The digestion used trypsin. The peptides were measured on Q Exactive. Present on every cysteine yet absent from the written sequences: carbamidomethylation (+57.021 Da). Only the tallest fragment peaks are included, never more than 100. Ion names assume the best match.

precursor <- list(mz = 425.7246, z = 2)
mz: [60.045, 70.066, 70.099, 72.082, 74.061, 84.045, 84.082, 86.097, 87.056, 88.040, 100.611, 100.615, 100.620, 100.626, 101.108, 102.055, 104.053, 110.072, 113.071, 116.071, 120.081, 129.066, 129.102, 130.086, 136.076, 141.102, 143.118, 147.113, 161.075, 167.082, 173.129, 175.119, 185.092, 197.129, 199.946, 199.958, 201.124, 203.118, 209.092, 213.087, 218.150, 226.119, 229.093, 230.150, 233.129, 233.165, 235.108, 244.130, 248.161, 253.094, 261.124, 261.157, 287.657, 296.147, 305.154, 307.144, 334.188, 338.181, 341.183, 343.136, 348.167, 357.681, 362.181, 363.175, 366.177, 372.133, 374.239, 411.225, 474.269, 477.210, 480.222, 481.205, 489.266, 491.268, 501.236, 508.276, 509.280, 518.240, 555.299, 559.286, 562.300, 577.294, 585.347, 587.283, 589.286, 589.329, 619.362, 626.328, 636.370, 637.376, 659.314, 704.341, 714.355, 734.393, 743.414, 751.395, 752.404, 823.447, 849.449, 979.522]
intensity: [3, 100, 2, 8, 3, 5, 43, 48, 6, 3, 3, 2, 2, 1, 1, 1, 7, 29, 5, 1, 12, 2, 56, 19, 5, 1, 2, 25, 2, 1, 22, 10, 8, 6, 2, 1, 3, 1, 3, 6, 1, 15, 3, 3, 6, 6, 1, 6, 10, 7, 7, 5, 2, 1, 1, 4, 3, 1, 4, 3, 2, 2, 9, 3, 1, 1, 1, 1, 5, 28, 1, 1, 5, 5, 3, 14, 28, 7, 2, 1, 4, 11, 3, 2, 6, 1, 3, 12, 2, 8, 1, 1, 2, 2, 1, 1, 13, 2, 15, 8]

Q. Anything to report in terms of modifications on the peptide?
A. Yes: cyclisation to pyroglutamate on the N-terminus.

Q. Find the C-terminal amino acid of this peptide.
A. That is lysine (K).

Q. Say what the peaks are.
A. 147.113 y1 +K, 261.157 y2 +N, 374.239 y3 +L, 489.266 y4 +D, 626.328 y5 +H, 362.181 b3 +(pyro)-QIH, 477.210 b4 +D, 704.341 b6 +LN, 129.102 y1-18, 130.086 y1-17, 244.130 y2-17, 305.154 y5-17(2+), 84.045 a1, 197.129 a2, 334.188 a3, 366.177 IHD internal, 480.222 HDLN internal, 84.082 imm K-17, 86.097 imm L/I, 87.056 imm N, 88.040 imm D, 101.108 imm K, 110.072 imm H

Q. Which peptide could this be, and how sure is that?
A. (pyro)-QIHDLNK
Posterior probability: 99%
Could also be: none close

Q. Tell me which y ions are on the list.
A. y1, y2, y3, y4 and y5.

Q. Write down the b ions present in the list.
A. b3, b4 and b6.

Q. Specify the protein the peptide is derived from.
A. Formimidoylglutamase (hutG, A0AAE6M9M9, Treponema phagedenis), residues 187 to 193.

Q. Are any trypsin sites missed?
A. The peptide contains none.